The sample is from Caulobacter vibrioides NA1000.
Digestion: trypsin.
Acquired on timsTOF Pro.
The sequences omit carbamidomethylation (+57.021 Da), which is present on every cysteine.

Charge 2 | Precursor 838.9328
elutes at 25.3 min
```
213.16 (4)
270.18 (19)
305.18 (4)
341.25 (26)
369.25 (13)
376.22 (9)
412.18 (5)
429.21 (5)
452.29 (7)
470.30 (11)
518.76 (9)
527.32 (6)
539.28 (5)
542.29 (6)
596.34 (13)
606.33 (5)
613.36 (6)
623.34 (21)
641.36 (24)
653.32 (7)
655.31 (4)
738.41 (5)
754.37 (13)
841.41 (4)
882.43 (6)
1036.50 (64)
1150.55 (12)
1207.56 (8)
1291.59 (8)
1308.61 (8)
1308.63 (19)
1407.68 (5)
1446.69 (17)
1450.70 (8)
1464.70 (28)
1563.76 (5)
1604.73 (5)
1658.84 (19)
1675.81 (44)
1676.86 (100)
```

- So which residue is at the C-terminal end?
  Lysine, symbol K.

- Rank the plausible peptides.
  #1 IVGVTGNPGQTNYAASK | 0.99

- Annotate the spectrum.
  parent = 1676.86, y10 = 1036.50, y15 = 1464.70, a4 = 341.25, b7 = 641.36, b3 = 270.18, y15-H2O = 1446.69, y7 = 754.37, b4 = 369.25, y11 = 1150.55, b5 = 470.30, y10²⁺ = 518.76, y4 = 376.22, y12 = 1207.56, y13-NH3 = 1291.59, y13 = 1308.61, b5-H2O = 452.29, y6 = 653.32, b6 = 527.32, a7 = 613.36, y8 = 882.43, y14 = 1407.68, b8 = 738.41, y16 = 1563.76, y5 = 539.28, y3 = 305.18, b2 = 213.16

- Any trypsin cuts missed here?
  Count: 0.